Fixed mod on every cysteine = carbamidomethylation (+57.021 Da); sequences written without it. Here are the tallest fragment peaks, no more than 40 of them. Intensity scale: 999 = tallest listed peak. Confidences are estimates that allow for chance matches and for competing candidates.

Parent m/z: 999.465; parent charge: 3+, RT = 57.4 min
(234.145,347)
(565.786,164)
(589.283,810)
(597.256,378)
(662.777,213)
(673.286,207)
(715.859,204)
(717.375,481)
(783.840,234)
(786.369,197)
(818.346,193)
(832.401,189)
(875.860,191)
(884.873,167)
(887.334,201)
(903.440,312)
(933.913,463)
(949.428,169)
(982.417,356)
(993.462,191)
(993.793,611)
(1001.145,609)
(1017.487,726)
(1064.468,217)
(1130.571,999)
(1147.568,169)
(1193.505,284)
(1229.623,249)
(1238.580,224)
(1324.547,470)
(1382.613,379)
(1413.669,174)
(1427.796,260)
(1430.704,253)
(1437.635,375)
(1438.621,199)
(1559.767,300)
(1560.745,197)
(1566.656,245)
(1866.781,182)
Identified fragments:
- y2, 234.145
- y5, 589.283
- y6, 717.375
- y7, 832.401
- y8, 903.440
- y9, 1017.487
- y10, 1130.571
- y10^2+, 565.786
- y11, 1229.623
- y13, 1430.704
- y13^2+, 715.859
- y14, 1559.767
- b6, 673.286
- b7, 786.369
- b8, 949.428
- b9, 1064.468
- b10, 1193.505
- b10^2+, 597.256
- b11, 1324.547
- b11^2+, 662.777
- b12, 1437.635
- b13, 1566.656
- b13^2+, 783.840
- b16, 1866.781
- b16^2+, 933.913
- y13-NH3, 1413.669
- b14-H2O^2+, 818.346
- b15-NH3^2+, 875.860
- precursor-H2O^3+, 993.462
- precursor-NH3^3+, 993.793
Assignment: TREGNDLYN(+0.98)EMIESNVINADKPEESK [very strong]
Formula: C124H198N34O50S; Monoisotopic mass: 2995.3717 Da; Matched intensity: 78%; Cleavages seen: 16 of 25; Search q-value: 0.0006; From protein: ATP synthase subunit beta (atpD, P26527); Protein positions: 196-221; Precursor neutral mass: 2995.373 Da; Stretches of unproven order: T1-D6, S14-N15, P22-E24, S25-K26

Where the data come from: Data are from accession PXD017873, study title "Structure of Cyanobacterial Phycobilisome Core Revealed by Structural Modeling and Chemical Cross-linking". The sample was taken from Synechocystis sp. PCC 6803 substr. GT-S. Conditions of this sample: treatment: BS3 chemical cross-linking. Proteolysis: trypsin. For these measurements the instrument was Q Exactive HF.